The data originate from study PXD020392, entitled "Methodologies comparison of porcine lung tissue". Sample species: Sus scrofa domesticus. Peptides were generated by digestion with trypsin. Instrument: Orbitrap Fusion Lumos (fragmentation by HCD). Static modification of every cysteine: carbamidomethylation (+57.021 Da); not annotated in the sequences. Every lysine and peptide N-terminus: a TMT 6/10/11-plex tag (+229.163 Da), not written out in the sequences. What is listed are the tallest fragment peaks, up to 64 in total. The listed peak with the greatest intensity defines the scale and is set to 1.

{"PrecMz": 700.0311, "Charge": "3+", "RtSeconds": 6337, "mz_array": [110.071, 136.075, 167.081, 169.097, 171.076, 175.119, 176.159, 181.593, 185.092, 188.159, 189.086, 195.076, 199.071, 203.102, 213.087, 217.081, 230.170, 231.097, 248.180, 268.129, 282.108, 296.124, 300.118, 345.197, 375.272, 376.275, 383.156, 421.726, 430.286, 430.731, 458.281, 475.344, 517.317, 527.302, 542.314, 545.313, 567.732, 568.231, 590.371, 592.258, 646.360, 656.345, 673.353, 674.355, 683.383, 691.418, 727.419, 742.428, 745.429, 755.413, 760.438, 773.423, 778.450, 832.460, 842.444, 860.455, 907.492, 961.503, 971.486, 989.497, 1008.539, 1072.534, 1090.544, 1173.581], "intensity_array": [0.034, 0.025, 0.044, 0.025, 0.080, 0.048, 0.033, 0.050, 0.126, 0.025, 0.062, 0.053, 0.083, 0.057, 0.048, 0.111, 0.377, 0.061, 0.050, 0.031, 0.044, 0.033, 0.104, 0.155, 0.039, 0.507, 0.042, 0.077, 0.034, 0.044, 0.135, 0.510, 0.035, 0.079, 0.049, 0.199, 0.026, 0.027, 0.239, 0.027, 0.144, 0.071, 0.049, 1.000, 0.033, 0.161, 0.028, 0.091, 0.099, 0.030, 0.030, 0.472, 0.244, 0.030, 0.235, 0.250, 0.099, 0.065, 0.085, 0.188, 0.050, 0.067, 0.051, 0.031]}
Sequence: DLSEVSETTESTDVK
Confidence in the match: near certain
Calculated monoisotopic mass: 2097.0731 Da
Precursor error: -0.8 ppm
Matched intensity: 85%
Backbone bonds with an ion: 14 of 14
Precursor neutral mass: 2097.071 Da
Marked peaks: 171.076 = int ST-H2O | 185.092 = int TT-H2O | 189.086 = int ST | 199.071 = int SE-H2O | 203.102 = int TT | 213.087 = int ET-H2O | 217.081 = int SE | 230.170 = whole tag | 231.097 = int ET | 345.197 = b1 | 376.275 = y1 | 430.286 = a2 | 458.281 = b2 | 475.344 = y2 | 517.317 = a3 | 527.302 = b3-H2O | 545.313 = b3 | 590.371 = y3 | 646.360 = a4 | 656.345 = b4-H2O | 674.355 = b4 | 691.418 = y4 | 745.429 = a5 | 755.413 = b5-H2O | 760.438 = y5-H2O | 773.423 = b5 | 778.450 = y5 | 832.460 = a6 | 842.444 = b6-H2O | 860.455 = b6 | 907.492 = y6 | 961.503 = a7 | 971.486 = b7-H2O | 989.497 = b7 | 1008.539 = y7 | 1072.534 = b8-H2O | 1090.544 = b8 | 1173.581 = b9-H2O